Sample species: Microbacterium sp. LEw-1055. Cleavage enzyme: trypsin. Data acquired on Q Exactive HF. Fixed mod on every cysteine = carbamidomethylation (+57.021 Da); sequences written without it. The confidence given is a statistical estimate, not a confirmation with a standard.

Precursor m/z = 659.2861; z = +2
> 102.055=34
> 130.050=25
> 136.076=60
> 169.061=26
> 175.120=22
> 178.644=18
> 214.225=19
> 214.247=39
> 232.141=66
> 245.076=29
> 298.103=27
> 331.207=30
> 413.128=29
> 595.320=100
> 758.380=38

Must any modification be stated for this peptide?
None to report.

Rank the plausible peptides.
EGEDEYTYVGR
Certainty: secure

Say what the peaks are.
* 102.055 = a1
* 136.076 = immonium Y
* 169.061 = b2-H2O
* 175.120 = y1
* 232.141 = y2
* 245.076 = internal ED
* 298.103 = b3-H2O
* 331.207 = y3
* 413.128 = b4-H2O
* 595.320 = y5
* 758.380 = y6

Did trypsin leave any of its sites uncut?
Zero.

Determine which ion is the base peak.
Peak at m/z 595.320, assigned y5: the last 5 residues (TYVGR), charge 1+.